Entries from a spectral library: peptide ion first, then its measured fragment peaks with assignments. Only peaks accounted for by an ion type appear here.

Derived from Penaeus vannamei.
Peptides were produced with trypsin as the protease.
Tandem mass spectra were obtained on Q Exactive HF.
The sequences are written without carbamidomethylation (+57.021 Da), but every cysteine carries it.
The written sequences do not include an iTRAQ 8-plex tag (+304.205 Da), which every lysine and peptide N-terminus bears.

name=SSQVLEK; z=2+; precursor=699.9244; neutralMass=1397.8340
# Product m/z	Rel. Int.	Ion
451.317	100	y_1
706.405	81	b_4
607.333	75	b_3
948.532	64	b_6
305.210	54	whole tag
392.243	53	b_1
693.448	52	y_3
819.489	51	b_5
580.360	44	y_2
690.923	40	parent-H2O 2+
1007.602	35	y_6
589.327	29	b_3-H2O
792.520	26	y_4
678.410	26	a_4
479.276	22	b_2
579.341	22	a_3
920.558	18	y_5
461.266	17	b_2-H2O
END
Certainty: almost certain

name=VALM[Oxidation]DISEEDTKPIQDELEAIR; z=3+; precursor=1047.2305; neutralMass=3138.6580
# Product m/z	Rel. Int.	Ion
404.278	100	b_1
1183.632	93	y_10
475.316	44	b_2
175.119	42	y_1
1025.899	30	parent-CH4SO 3+
730.410	29	y_6
858.994	27	y_12 2+
359.240	24	y_3
588.401	20	b_3
786.464	18	b_5-CH4SO
376.285	15	a_1
973.497	14	y_8
601.365	13	y_5
850.466	13	b_5
845.437	12	y_7
1359.697	10	y_21-H2O 2+
END
Certainty: almost certain

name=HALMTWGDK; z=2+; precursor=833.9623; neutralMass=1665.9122
# Product m/z	Rel. Int.	Ion
451.314	100	y_1
442.268	98	b_1
513.305	61	b_2
626.390	44	b_3
414.274	43	a_1
305.208	43	whole tag
110.071	33	imm. H
623.363	29	y_3
757.434	27	b_4
910.494	18	y_5
840.474	17	b_5-H2O
485.311	17	a_2
809.445	16	y_4
1225.648	15	y_8
1216.599	14	b_8
1154.611	13	y_7
END
Certainty: almost certain

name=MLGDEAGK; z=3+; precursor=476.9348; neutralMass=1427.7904
# Product m/z	Rel. Int.	Ion
451.315	100	y_1
305.209	43	whole tag
508.335	36	y_2
102.055	31	imm. E
436.250	30	b_1
721.382	18	b_4
850.425	11	b_5
549.335	11	b_2
606.351	10	b_3
END
Certainty: almost certain